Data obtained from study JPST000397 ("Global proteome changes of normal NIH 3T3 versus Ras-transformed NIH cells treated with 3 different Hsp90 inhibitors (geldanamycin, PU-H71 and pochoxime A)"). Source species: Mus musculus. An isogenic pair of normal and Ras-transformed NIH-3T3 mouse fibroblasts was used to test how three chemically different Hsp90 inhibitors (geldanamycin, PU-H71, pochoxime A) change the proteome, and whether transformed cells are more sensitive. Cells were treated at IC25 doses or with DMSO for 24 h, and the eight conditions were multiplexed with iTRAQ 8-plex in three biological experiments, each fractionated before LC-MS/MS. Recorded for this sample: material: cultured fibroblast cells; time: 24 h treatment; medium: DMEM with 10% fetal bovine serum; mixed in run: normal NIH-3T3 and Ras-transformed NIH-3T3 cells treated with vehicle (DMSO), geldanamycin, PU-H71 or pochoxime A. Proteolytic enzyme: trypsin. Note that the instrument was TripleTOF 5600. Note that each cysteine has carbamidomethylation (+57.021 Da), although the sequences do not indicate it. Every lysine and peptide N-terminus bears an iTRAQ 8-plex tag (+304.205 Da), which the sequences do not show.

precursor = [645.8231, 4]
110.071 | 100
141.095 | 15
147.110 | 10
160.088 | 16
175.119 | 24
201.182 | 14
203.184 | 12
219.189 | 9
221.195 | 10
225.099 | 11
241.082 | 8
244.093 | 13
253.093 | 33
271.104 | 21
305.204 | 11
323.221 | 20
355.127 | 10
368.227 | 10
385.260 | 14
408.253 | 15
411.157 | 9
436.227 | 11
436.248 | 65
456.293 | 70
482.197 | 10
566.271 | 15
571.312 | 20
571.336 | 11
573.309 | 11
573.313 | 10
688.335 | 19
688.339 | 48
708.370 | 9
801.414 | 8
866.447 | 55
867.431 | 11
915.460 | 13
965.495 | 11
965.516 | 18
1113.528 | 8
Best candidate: MHDLNTDQENLVGTHDAPIR
Confidence in the match: 99%
PTMs: only the fixed ones | Precursor error: -2.8 ppm | Explained intensity: 69% | Cleavages seen: 13 of 19 | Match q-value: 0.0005 | Protein's organism: Mus musculus
Assignments: 110.07 (H immonium) | 175.12 (y_1) | 225.10 (internal-HD-CO) | 244.09 (internal-DQ) | 253.09 (internal-HD) | 368.23 (y_3-NH3) | 385.26 (y_3) | 408.25 (a_1) | 436.25 (b_1) | 456.29 (y_4) | 566.27 (b_7²⁺) | 571.31 (y_5) | 573.31 (b_2) | 688.34 (b_3) | 708.37 (y_6) | 801.41 (b_4) | 866.45 (y_8) | 915.46 (b_5) | 965.52 (y_9) | 1113.53 (b_7-H2O)